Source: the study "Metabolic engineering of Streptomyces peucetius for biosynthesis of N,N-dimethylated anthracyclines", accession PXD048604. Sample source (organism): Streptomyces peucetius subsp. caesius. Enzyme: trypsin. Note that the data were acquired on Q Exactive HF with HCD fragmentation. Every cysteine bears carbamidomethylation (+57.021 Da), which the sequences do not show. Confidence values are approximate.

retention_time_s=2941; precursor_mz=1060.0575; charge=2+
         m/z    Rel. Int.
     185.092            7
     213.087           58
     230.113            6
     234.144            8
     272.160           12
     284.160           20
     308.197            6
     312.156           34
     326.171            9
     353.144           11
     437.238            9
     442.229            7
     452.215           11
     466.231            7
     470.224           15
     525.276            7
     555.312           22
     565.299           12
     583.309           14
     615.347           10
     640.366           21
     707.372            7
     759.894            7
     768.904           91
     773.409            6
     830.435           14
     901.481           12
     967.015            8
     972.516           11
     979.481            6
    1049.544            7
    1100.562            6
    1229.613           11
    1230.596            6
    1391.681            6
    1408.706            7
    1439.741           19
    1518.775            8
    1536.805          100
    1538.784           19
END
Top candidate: SALPDVPPIEQAAGGTGPNLSK, probability 99%
Chemical formula: C92H151N25O32
Precursor mass error: +2.2 ppm
Matched intensity: 76%
Backbone bonds with an ion: 11 of 21
Residues whose order the peaks leave open: S1-L3, P4-V6, P8-I9, G15-T16, G17-L20, S21-K22
Fragment assignments: 234.144 (y2) | 615.347 (y6) | 773.409 (y8) | 830.435 (y9) | 901.481 (y10) | 972.516 (y11) | 1100.562 (y12) | 1229.613 (y13) | 1439.741 (y15) | 1536.805 (y16) | 768.904 (y16++) | 272.160 (b3) | 583.309 (b6) | 1518.775 (y16-H2O) | 759.894 (y16-H2O++) | 466.231 (b5-H2O) | 565.299 (b6-H2O) | 555.312 (a6) | 185.092 (int(PD-CO)) | 213.087 (int(PD)) | 308.197 (int(PPI)) | 312.156 (int(PDV)) | 326.171 (int(LPD)) | 437.238 (int(PPIE)) | 442.229 (int(IEQA))